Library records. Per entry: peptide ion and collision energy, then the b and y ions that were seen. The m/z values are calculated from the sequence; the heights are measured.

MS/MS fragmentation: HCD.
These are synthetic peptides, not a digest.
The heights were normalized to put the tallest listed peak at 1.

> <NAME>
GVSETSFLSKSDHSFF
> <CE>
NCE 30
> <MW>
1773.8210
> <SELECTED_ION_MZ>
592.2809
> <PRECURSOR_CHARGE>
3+
peak_mz & I(rel) & Annotation \\
809.873 & 1.00 & y14²⁺ \\
157.097 & 0.44 & b2 \\
701.836 & 0.44 & y12²⁺ \\
954.432 & 0.23 & y8 \\
1067.516 & 0.17 & y9 \\
651.312 & 0.15 & y11²⁺ \\
313.155 & 0.10 & y2 \\
766.357 & 0.10 & y13²⁺ \\
537.246 & 0.08 & y4 \\
739.305 & 0.08 & y6 \\
867.400 & 0.08 & y7 \\
166.086 & 0.06 & y1 \\
244.129 & 0.06 & b3 \\
607.796 & 0.05 & y10²⁺ \\
1214.584 & 0.05 & y10 \\
1301.616 & 0.04 & y11 \\
477.719 & 0.03 & y8²⁺ \\
400.187 & 0.02 & y3 \\
619.799 & 0.02 & b12²⁺ \\
1402.664 & 0.02 & y12 \\

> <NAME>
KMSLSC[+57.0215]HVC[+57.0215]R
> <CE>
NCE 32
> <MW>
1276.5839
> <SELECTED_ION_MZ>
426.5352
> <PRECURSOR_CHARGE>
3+
peak_mz & I(rel) & Annotation \\
818.340 & 1.00 & y6 \\
434.218 & 0.86 & y3 \\
571.277 & 0.73 & y4 \\
509.731 & 0.71 & y8²⁺ \\
335.150 & 0.61 & y2 \\
409.673 & 0.60 & y6²⁺ \\
175.119 & 0.52 & y1 \\
575.252 & 0.46 & y9²⁺ \\
286.142 & 0.37 & y4²⁺ \\
731.308 & 0.36 & y5 \\
466.215 & 0.33 & y7²⁺ \\
366.157 & 0.28 & y5²⁺ \\
931.424 & 0.17 & y7 \\
1018.456 & 0.16 & y8 \\
260.143 & 0.05 & b2 \\
547.291 & 0.05 & b5 \\
707.321 & 0.05 & b6 \\
460.259 & 0.02 & b4 \\
217.613 & 0.01 & y3²⁺ \\
422.694 & 0.01 & b7²⁺ \\

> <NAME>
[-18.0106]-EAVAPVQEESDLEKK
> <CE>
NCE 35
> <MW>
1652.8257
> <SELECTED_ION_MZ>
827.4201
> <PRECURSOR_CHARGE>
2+
peak_mz & I(rel) & Annotation \\
282.145 & 1.00 & b3 \\
1301.658 & 0.71 & y11 \\
651.333 & 0.59 & y11²⁺ \\
353.182 & 0.46 & b4 \\
1105.537 & 0.42 & y9 \\
977.479 & 0.36 & y8 \\
275.208 & 0.32 & y2 \\
1204.606 & 0.23 & y10 \\
848.436 & 0.22 & y7 \\
719.393 & 0.20 & y6 \\
517.334 & 0.17 & y4 \\
147.113 & 0.13 & y1 \\
404.250 & 0.13 & y3 \\
686.851 & 0.12 & y12²⁺ \\
632.361 & 0.07 & y5 \\
450.235 & 0.06 & b5 \\
549.303 & 0.05 & b6 \\
183.076 & 0.04 & b2 \\
602.806 & 0.04 & y10²⁺ \\
553.272 & 0.03 & y9²⁺ \\

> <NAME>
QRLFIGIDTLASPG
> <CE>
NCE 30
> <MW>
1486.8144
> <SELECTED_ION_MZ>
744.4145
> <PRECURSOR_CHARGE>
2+
peak_mz & I(rel) & Annotation \\
173.092 & 1.00 & y2 \\
260.124 & 0.39 & y3 \\
1315.737 & 0.32 & b12 \\
1228.705 & 0.23 & b11 \\
522.795 & 0.22 & b9²⁺ \\
1044.584 & 0.13 & b9 \\
943.536 & 0.12 & b8 \\
828.509 & 0.09 & b7 \\
1157.668 & 0.09 & b10 \\
472.272 & 0.08 & b8²⁺ \\
658.404 & 0.07 & b5 \\
545.319 & 0.04 & b4 \\
715.425 & 0.04 & b6 \\
579.338 & 0.03 & b10²⁺ \\
614.856 & 0.03 & b11²⁺ \\
331.161 & 0.02 & y4 \\
414.758 & 0.02 & b7²⁺ \\

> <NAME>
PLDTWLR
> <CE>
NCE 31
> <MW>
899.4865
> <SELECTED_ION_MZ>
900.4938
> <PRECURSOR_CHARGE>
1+
peak_mz & I(rel) & Annotation \\
575.330 & 1.00 & y4 \\
175.119 & 0.37 & y1 \\
326.171 & 0.16 & b3 \\
427.219 & 0.15 & b4 \\
613.298 & 0.11 & b5 \\
690.357 & 0.08 & y5 \\
726.382 & 0.07 & b6 \\
474.282 & 0.05 & y3 \\
211.144 & 0.04 & b2 \\
288.203 & 0.04 & y2 \\
803.441 & 0.02 & y6 \\

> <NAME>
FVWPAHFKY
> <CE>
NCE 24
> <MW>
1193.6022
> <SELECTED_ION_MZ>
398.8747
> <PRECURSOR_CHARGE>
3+
peak_mz & I(rel) & Annotation \\
474.740 & 1.00 & y7²⁺ \\
762.393 & 0.33 & y6 \\
381.700 & 0.21 & y6²⁺ \\
247.144 & 0.15 & b2 \\
524.274 & 0.09 & y8²⁺ \\
182.081 & 0.06 & y1 \\
665.341 & 0.05 & y5 \\
457.245 & 0.03 & y3 \\
594.303 & 0.03 & y4 \\
310.176 & 0.02 & y2 \\
297.655 & 0.01 & y4²⁺ \\
333.174 & 0.01 & y5²⁺ \\

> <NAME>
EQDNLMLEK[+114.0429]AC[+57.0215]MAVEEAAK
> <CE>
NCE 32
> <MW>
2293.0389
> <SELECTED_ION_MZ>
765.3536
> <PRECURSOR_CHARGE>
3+
peak_mz & I(rel) & Annotation \\
1008.449 & 1.00 & y9 \\
717.378 & 0.94 & y7 \\
1079.486 & 0.91 & y10 \\
848.418 & 0.76 & y8 \\
646.341 & 0.52 & y6 \\
547.272 & 0.49 & y5 \\
147.113 & 0.30 & y1 \\
289.187 & 0.28 & y3 \\
661.316 & 0.21 & y11²⁺ \\
218.150 & 0.20 & y2 \\
418.230 & 0.20 & y4 \\
782.379 & 0.20 & y13²⁺ \\
600.262 & 0.18 & b5 \\
258.108 & 0.16 & b2 \\
725.837 & 0.15 & y12²⁺ \\
1321.624 & 0.15 & y11 \\
1450.667 & 0.15 & y12 \\
904.441 & 0.12 & y15²⁺ \\
847.899 & 0.09 & y14²⁺ \\

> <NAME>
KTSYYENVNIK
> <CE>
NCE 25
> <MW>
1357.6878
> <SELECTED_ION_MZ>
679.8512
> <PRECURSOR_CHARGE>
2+
peak_mz & I(rel) & Annotation \\
1230.600 & 1.00 & y10 \\
1129.552 & 0.93 & y9 \\
1212.589 & 0.43 & b10 \\
879.457 & 0.41 & y7 \\
1099.505 & 0.34 & b9 \\
147.113 & 0.30 & y1 \\
230.150 & 0.26 & b2 \\
1042.520 & 0.25 & y8 \\
716.394 & 0.23 & y6 \\
374.240 & 0.21 & y3 \\
260.197 & 0.20 & y2 \\
587.351 & 0.18 & y5 \\
985.463 & 0.18 & b8 \\
550.256 & 0.13 & b9²⁺ \\
886.394 & 0.13 & b7 \\
480.245 & 0.11 & b4 \\
606.798 & 0.10 & b10²⁺ \\
772.351 & 0.10 & b6 \\
643.309 & 0.08 & b5 \\
317.182 & 0.07 & b3 \\
473.308 & 0.07 & y4 \\
493.235 & 0.05 & b8²⁺ \\
615.804 & 0.05 & y10²⁺ \\

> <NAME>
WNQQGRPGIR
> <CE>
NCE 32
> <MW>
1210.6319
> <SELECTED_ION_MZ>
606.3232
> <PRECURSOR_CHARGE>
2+
peak_mz & I(rel) & Annotation \\
175.119 & 1.00 & y1 \\
442.277 & 0.56 & y4 \\
770.369 & 0.26 & b6 \\
1037.528 & 0.21 & b9 \\
513.284 & 0.16 & y9²⁺ \\
301.130 & 0.12 & b2 \\
328.204 & 0.10 & y6²⁺ \\
429.188 & 0.07 & b3 \\
456.262 & 0.07 & y8²⁺ \\
519.267 & 0.07 & b9²⁺ \\
911.517 & 0.06 & y8 \\
392.233 & 0.05 & y7²⁺ \\
557.247 & 0.03 & b4 \\
655.400 & 0.03 & y6 \\

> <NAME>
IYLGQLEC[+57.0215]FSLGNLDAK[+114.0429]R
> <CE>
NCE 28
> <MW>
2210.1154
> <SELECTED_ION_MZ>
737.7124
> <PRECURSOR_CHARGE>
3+
peak_mz & I(rel) & Annotation \\
277.155 & 1.00 & b2 \\
887.469 & 0.97 & y7 \\
603.321 & 0.62 & y4 \\
967.991 & 0.62 & y16²⁺ \\
911.449 & 0.48 & y15²⁺ \\
830.448 & 0.29 & y6 \\
1087.585 & 0.28 & y9 \\
716.405 & 0.26 & y5 \\
488.294 & 0.25 & y3 \\
1000.553 & 0.23 & y8 \\
818.909 & 0.17 & y13²⁺ \\
175.119 & 0.14 & y1 \\
390.239 & 0.13 & b3 \\
575.319 & 0.13 & b5 \\
762.367 & 0.13 & y12²⁺ \\
1049.523 & 0.13 & y17²⁺ \\
1234.654 & 0.11 & y10 \\
444.238 & 0.10 & y7²⁺ \\
1394.684 & 0.10 & y11 \\
697.846 & 0.09 & y11²⁺ \\
817.445 & 0.09 & b7 \\
977.476 & 0.09 & b8 \\
417.257 & 0.08 & y2 \\
688.403 & 0.08 & b6 \\
882.939 & 0.08 & y14²⁺ \\
1523.727 & 0.07 & y12 \\
500.780 & 0.06 & y8²⁺ \\
415.728 & 0.05 & y6²⁺ \\
544.296 & 0.05 & y9²⁺ \\
1211.577 & 0.05 & b10 \\
358.706 & 0.04 & y5²⁺ \\
447.260 & 0.04 & b4 \\
617.831 & 0.04 & y10²⁺ \\
1124.544 & 0.03 & b9 \\
1636.811 & 0.02 & y13 \\
1381.682 & 0.01 & b12 \\
1495.725 & 0.01 & b13 \\

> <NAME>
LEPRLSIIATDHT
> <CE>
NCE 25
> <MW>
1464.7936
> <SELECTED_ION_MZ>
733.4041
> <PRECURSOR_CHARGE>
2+
peak_mz & I(rel) & Annotation \\
612.341 & 1.00 & y11²⁺ \\
673.875 & 0.53 & b12²⁺ \\
1209.684 & 0.35 & b11 \\
257.124 & 0.21 & y2 \\
544.236 & 0.10 & y5 \\
922.572 & 0.10 & b8 \\
372.151 & 0.08 & y3 \\
473.199 & 0.07 & y4 \\
993.609 & 0.07 & b9 \\
657.320 & 0.06 & y6 \\
809.488 & 0.05 & b7 \\
1094.657 & 0.05 & b10 \\
243.134 & 0.03 & b2 \\
120.066 & 0.02 & y1 \\
770.404 & 0.02 & y7 \\